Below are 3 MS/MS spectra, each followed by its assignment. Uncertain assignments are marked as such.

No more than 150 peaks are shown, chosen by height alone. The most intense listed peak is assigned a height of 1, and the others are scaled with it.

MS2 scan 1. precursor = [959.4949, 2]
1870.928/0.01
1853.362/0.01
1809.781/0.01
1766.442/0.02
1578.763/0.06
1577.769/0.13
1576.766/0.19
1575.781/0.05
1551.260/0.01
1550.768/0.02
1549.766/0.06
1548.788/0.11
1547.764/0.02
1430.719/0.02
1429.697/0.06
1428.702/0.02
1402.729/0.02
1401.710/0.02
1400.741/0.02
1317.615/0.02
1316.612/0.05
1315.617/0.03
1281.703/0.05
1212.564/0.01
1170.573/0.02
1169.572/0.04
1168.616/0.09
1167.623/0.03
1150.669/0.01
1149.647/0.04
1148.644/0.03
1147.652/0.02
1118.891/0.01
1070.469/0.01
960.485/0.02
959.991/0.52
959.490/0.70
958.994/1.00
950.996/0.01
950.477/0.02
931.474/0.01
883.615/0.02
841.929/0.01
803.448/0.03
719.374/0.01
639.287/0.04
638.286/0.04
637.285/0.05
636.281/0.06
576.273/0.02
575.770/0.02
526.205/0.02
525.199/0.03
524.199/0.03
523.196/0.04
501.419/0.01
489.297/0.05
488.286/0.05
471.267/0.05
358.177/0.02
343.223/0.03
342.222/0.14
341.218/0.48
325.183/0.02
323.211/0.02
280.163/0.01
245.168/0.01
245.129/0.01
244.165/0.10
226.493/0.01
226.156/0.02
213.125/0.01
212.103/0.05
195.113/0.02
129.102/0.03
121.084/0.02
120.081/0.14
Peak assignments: -
Sequence: unassigned

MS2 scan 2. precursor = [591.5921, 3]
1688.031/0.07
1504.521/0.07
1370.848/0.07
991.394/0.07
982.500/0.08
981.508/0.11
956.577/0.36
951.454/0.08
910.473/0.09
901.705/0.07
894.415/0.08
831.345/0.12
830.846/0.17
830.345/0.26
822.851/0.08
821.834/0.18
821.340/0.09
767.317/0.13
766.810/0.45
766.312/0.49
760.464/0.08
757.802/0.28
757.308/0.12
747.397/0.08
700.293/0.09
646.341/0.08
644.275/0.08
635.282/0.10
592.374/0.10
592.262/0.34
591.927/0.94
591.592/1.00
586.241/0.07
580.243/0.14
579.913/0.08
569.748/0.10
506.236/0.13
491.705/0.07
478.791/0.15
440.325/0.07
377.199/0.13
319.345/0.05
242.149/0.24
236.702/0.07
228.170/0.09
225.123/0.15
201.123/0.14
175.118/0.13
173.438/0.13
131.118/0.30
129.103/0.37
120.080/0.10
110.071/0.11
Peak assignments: 175.118 y1, 377.199 y3, 506.236 y4, 635.282 y5, 894.415 y7, 766.312 y12(2+), 830.345 y13(2+), 242.149 b2, 569.748 b9(2+), 757.308 y12-H2O(2+), 757.802 y12-NH3(2+), 821.340 y13-H2O(2+), 821.834 y13-NH3(2+), 225.123 b2-NH3, 591.592 parent(3+), 591.927 parent(3+) iso1, 592.262 parent(3+) iso2, 766.810 y12(2+) iso1, 767.317 y12(2+) iso2, 830.846 y13(2+) iso1, 831.345 y13(2+) iso2
Sequence: LQDEIQNMKEEMAR and a calcium ion in place of two protons (+37.947 Da), position not fixed by the fragments 90%

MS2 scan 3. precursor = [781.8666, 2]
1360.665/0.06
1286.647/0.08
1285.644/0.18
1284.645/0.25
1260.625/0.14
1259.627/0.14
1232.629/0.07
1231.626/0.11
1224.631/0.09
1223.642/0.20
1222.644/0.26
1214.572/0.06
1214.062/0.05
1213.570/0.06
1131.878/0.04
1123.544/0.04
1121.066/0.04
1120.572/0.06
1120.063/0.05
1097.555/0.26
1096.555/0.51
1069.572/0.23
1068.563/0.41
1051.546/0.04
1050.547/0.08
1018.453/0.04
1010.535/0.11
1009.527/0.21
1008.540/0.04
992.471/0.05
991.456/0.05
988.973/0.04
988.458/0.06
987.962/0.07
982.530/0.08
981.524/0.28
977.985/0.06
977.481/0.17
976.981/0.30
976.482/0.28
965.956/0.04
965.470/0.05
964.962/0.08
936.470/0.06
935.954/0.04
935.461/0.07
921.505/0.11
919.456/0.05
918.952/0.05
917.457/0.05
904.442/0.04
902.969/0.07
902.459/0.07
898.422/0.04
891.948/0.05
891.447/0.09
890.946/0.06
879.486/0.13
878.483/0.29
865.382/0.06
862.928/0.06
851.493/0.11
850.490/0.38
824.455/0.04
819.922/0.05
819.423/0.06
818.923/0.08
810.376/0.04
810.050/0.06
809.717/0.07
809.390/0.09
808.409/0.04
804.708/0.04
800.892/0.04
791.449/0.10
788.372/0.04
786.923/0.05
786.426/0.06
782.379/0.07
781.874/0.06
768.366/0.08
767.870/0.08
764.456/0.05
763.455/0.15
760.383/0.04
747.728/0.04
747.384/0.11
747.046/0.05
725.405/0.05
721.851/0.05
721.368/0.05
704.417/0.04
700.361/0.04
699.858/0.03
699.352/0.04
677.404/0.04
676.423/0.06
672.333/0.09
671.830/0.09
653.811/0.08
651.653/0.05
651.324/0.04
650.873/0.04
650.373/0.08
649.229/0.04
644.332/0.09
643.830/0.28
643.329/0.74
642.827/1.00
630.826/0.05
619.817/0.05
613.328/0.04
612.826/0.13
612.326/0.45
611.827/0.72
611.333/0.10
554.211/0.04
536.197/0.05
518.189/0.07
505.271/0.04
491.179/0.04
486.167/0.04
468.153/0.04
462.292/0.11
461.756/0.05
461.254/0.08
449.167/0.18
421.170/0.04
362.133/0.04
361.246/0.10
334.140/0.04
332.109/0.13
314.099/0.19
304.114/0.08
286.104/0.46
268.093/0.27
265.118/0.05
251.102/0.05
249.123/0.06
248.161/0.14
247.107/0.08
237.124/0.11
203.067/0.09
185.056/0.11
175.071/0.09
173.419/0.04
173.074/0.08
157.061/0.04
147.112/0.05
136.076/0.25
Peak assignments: 147.112 y1, 248.161 y2, 361.246 y3, 462.292 y4, 676.423 y6, 763.455 y7, 878.483 y8, 1009.527 y9, 1096.555 y10, 1259.627 y11, 1360.665 y12, 203.067 b2, 304.114 b3, 554.211 b5, 671.830 y12-H2O(2+), 185.056 b2-H2O, 286.104 b3-H2O, 449.167 b4-H2O, 536.197 b5-H2O, 175.071 a2, 136.076 imm Y, 672.333 y12-H2O(2+) iso1, 764.456 y7 iso1, 879.486 y8 iso1, 1010.535 y9 iso1, 1097.555 y10 iso1, 1260.625 y11 iso1
Sequence: DSTYSMS[Formyl]STLTLTK 60%; else DSTYSMSS[Formyl]TLTLTK 15%; else DSTYS[Formyl]MSSTLTLTK 5%
The site of the modification is ambiguous.

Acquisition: The sample comes from Homo sapiens. Peptides were generated by digestion with trypsin. Acquired on Q Exactive with HCD.